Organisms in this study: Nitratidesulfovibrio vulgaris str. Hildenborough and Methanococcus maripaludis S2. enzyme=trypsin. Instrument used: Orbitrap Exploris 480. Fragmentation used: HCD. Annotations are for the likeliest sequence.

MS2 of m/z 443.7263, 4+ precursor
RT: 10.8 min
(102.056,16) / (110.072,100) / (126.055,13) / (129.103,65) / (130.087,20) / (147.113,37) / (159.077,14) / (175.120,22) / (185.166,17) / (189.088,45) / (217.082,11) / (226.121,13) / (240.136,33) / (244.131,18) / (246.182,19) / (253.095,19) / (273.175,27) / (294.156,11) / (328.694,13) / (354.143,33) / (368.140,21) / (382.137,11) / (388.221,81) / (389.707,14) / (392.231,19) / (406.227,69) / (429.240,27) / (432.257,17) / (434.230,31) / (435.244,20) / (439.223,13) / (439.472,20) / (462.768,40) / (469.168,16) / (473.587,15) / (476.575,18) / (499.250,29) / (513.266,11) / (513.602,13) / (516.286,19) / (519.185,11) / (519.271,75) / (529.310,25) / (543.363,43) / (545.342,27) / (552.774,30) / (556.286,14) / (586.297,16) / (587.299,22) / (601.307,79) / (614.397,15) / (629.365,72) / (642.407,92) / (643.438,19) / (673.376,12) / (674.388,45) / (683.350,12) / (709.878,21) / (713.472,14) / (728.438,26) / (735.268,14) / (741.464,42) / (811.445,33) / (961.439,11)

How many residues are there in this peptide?
Peptide length = 14 residues.

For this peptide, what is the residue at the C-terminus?
K = lysine.

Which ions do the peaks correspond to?
147.113 = y1; 432.257 = y3; 545.342 = y4; 273.175 = y4++; 674.388 = y5; 811.445 = y6; 406.227 = y6++; 462.768 = y7++; 392.231 = y9+++; 435.244 = y10+++; 709.878 = y11++; 473.587 = y11+++; 519.271 = y12+++; 389.707 = y12++++; 217.082 = b2; 354.143 = b3; 469.168 = b4; 735.268 = b6; 368.140 = b6++; 961.439 = b8; 129.103 = y1-H2O; 130.087 = y1-NH3; 328.694 = y5-H2O++; 189.088 = a2; 439.223 = precursor-H2O++++; 439.472 = precursor-NH3++++; 253.095 = internal-HD; 382.137 = internal-EHD; 102.056 = imm(E); 110.072 = imm(H)

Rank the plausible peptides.
SEHDEHLIHEIREK
Estimated probability: 0.99